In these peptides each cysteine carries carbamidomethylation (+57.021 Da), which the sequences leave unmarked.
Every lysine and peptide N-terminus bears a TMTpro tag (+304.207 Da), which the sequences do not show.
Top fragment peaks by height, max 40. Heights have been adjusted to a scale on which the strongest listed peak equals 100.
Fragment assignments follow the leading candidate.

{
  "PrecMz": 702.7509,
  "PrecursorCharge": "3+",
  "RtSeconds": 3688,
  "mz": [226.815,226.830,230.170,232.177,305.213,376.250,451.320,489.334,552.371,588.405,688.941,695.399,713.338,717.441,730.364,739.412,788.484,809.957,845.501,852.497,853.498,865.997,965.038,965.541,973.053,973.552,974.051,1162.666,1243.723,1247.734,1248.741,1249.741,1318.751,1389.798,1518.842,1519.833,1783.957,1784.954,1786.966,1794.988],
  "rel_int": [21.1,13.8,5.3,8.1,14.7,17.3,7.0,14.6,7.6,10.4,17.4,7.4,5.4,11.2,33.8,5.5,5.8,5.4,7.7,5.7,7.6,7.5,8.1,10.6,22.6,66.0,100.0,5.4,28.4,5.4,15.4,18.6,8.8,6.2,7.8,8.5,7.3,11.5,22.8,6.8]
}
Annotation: y7 at 730.36, y8 +K at 1162.67, y10 +GV at 1318.75, y11 +A at 1389.80, y11^2 at 695.40, y12 +E at 1518.84, y14^2 +LV at 866.00, b1 +A at 376.25, b2 +L at 489.33, b3 +V at 588.41, b4 +E at 717.44, b5 +A at 788.48, b6 +G at 845.50, b8^2 +VK at 688.94, y7-NH3 at 713.34, cleaved tag at 305.21, y12 iso1 at 1519.83
Peptide call: ALVEAGVKPCGLGAR (99%)
Bond coverage: 8 of 14
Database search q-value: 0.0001
Stretches of unproven order: P9-R15

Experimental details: The digestion used trypsin. Tandem mass spectra were obtained on Orbitrap Fusion Lumos.